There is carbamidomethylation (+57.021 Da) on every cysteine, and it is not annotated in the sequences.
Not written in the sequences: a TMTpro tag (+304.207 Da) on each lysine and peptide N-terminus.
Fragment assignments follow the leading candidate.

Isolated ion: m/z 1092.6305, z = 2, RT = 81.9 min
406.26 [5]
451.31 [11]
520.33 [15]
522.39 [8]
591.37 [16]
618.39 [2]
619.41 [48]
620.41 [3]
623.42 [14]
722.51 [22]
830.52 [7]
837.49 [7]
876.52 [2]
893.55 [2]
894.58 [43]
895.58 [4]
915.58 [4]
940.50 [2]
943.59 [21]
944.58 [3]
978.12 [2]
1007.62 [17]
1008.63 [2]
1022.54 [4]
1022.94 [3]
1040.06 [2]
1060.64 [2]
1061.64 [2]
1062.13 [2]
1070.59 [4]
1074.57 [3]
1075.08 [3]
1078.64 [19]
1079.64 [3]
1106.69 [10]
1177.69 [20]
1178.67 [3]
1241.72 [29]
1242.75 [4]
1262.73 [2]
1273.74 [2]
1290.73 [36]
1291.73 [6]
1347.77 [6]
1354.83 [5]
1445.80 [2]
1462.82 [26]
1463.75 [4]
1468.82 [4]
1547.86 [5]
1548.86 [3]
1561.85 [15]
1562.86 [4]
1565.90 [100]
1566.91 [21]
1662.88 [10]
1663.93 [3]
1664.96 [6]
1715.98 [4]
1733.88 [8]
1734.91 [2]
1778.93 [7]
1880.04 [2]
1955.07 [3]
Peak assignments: 451.31 [y1] | 522.39 [y2] | 623.42 [y3] | 722.51 [y4] | 837.49 [y5] | 894.58 [y6] | 1007.62 [y7] | 1078.64 [y8] | 1241.72 [y9] | 1354.83 [y10] | 1468.82 [y11] | 1565.90 [y12] | 1664.96 [y13] | 1778.93 [y14] | 406.26 [b1] | 520.33 [b2] | 619.41 [b3] | 830.52 [b5] | 943.59 [b6] | 1106.69 [b7] | 1177.69 [b8] | 1290.73 [b9] | 1347.77 [b10] | 1462.82 [b11] | 1561.85 [b12] | 1662.88 [b13] | 1733.88 [b14] | 876.52 [y6-H2O] | 1060.64 [y8-H2O] | 1061.64 [y8-NH3] | 1547.86 [y12-H2O] | 1273.74 [b9-NH3] | 1445.80 [b11-NH3] | 1715.98 [b14-H2O] | 591.37 [a3] | 915.58 [a6] | 1262.73 [a9] | 620.41 [b3 M+1] | 895.58 [y6 M+1] | 944.58 [b6 M+1] | 1008.63 [y7 M+1] | 1079.64 [y8 M+1] | 1178.67 [b8 M+1] | 1242.75 [y9 M+1] | 1291.73 [b9 M+1] | 1463.75 [b11 M+1] | 1562.86 [b12 M+1] | 1566.91 [y12 M+1] | 1663.93 [b13 M+1] | 1734.91 [b14 M+1]
Hits:
* TNVPNIYAIGDVTAK: very strong
PTMs: only the fixed ones; Chemical formula: C86[13C]14H164N20[15N]4O29; Theoretical neutral mass: 2183.2447 Da; Precursor mass error: +0.8 ppm; Matched intensity: 94%; Backbone bonds with an ion: 14 of 14; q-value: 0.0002; Protein: Dihydrolipoyl dehydrogenase (KY5_0322, A0A291Q0T0)

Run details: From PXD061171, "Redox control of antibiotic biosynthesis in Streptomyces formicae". Taxon: Streptomyces formicae. Recorded for this sample: material: whole-cell biomass; medium: SFM agar; time: 5 days growth. Proteolytic enzyme: trypsin. Instrument: Orbitrap Eclipse (fragmentation by CID). Expect fragment mass errors of up to 0.5 m/z.